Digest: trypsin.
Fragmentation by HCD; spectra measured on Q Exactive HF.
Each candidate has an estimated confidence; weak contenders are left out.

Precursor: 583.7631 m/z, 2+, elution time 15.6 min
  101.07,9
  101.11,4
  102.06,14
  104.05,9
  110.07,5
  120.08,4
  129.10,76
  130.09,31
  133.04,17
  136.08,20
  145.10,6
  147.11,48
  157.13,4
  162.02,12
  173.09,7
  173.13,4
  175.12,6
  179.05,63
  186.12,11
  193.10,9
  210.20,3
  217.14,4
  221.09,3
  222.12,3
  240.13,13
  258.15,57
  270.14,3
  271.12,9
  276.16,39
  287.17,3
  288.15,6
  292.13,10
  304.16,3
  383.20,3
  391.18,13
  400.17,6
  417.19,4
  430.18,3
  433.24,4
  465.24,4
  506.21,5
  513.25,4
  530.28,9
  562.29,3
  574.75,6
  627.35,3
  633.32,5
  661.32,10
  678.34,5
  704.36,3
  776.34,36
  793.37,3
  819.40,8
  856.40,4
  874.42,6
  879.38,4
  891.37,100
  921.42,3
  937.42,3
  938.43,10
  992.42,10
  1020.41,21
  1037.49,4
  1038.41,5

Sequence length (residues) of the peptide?
The peptide has 9 residues.

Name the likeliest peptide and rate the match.
  MRELMDDEK (0.99)

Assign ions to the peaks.
  101.11 immonium K
  102.06 immonium E
  104.05 immonium M
  129.10 y1-H2O
  130.09 y1-NH3
  147.11 y1
  258.15 y2-H2O
  271.12 b2-NH3
  276.16 y2
  288.15 b2
  391.18 y3
  400.17 b3-NH3
  417.19 b3
  506.21 y4
  513.25 b4-NH3
  530.28 b4
  574.75 parent-H2O++
  633.32 a5
  661.32 b5
  776.34 b6
  879.38 y7
  891.37 b7
  992.42 a8
  1020.41 b8